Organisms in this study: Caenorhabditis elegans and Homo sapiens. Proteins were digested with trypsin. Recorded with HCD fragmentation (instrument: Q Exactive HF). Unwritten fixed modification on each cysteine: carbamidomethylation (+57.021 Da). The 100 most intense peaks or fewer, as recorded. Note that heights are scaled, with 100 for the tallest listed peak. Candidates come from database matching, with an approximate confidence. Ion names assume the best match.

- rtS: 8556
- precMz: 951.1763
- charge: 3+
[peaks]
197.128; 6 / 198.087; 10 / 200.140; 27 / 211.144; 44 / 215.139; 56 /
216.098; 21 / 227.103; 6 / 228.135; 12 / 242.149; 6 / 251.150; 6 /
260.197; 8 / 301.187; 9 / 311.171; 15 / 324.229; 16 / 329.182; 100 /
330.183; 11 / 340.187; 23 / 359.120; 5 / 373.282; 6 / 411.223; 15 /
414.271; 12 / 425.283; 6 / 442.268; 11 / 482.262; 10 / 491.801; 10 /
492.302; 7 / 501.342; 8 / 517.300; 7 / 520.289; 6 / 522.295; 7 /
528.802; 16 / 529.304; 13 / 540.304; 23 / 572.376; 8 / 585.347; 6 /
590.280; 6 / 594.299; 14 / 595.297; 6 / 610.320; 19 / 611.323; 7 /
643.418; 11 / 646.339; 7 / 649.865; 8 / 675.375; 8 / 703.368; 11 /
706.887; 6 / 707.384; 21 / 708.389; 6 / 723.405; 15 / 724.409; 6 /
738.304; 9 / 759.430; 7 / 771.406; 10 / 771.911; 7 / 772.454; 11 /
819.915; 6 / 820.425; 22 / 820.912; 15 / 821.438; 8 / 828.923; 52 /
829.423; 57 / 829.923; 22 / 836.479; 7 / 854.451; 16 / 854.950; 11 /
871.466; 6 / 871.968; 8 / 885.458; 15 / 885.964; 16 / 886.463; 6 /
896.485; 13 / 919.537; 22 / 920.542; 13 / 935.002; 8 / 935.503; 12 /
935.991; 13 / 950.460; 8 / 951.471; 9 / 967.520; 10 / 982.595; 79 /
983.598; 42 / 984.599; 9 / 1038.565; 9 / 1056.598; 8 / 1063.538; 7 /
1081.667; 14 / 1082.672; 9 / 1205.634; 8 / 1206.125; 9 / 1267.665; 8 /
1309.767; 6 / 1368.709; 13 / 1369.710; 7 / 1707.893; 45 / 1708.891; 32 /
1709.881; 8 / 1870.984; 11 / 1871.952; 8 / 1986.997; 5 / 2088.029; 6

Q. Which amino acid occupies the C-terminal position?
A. Residue: lysine (K).

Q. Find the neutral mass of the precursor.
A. (m/z − 1.00728) × 3 = 2850.507 Da.

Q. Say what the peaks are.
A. 329.182 (b3); 215.139 (b2); 1707.893 (y15); 1708.891 (y15+i); 540.304 (int. PILTD); 340.187 (int. PEL); 324.229 (int. IPI); 854.451 (y15²⁺); 311.171 (b3-H2O); 935.991 (y16²⁺); 896.485 (y7); 1368.709 (y12); 414.271 (a4); 703.368 (int. PILTDY); 1870.984 (y16); 330.183 (b3+i); 854.950 (y15²⁺+i); 442.268 (b4); 967.520 (y8); 1038.565 (y9); 1206.125 (y21²⁺+i); 301.187 (a3); 1709.881 (y15+2i); 1205.634 (y21²⁺); 1267.665 (y11); 522.295 (b5-NH3); 759.430 (y6); 1369.710 (y12+i); 646.339 (y5); 517.300 (y4); 197.128 (b2-H2O)

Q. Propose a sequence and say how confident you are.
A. TLNIPILTDYPELTTQAAHLEELQK (prob. 99%)

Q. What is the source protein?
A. GP-PDE domain-containing protein (CELE_T12B3.3, Q9UAW8, Caenorhabditis elegans), residues 319 to 343.